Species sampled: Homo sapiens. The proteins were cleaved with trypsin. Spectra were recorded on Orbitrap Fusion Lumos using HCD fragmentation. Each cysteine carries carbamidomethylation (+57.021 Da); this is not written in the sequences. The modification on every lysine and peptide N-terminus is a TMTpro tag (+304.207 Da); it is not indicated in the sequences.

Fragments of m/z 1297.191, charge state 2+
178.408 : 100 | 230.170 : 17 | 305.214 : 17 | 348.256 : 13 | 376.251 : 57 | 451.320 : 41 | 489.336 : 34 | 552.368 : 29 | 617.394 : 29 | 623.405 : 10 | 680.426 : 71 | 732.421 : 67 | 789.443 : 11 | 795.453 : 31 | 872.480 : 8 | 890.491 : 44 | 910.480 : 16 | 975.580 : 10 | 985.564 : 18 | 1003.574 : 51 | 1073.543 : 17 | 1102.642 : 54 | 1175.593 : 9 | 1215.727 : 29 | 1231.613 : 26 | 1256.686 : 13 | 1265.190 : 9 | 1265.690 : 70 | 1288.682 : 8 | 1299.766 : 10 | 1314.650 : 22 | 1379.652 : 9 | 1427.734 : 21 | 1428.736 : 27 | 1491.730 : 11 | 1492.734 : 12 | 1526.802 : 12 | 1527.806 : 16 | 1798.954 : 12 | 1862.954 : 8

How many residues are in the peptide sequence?
Its length is 19 residues.

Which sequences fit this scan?
AIQDGTIVLM(ox)GTYDDGATK (prob. 0.99)

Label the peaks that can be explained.
y_1 +K 451.32 | y_2 +T 552.37 | y_3 +A 623.41 | y_4 +G 680.43 | y_5 +D 795.45 | y_6 +D 910.48 | y_7 +Y 1073.54 | y_9 +GT 1231.61 | y_11 +LM(ox) 1491.73 | b_1 +A 376.25 | b_2 +I 489.34 | b_3 +Q 617.39 | b_4 +D 732.42 | b_5 +G 789.44 | b_6 +T 890.49 | b_7 +I 1003.57 | b_8 +V 1102.64 | b_9 +L 1215.73 | y_10-CH4SO 1314.65 | y_11-CH4SO 1427.73 | y_12-CH4SO 1526.80 | b_6-H2O 872.48 | b_7-H2O 985.56 | a_1 348.26 | a_7 975.58 | precursor-CH4SO++ 1265.19 | precursor-NH3++ 1288.68 | whole tag 305.21 | y_11-CH4SO isotope 1428.74 | y_11 isotope 1492.73 | y_12-CH4SO isotope 1527.81

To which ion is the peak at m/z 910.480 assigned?
Ion y_6 is the peak at m/z 910.480: the last 6 residues (DDGATK), charge 1+.

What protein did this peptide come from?
Protein FAM3C (FAM3C, Q92520), residues 138 to 156.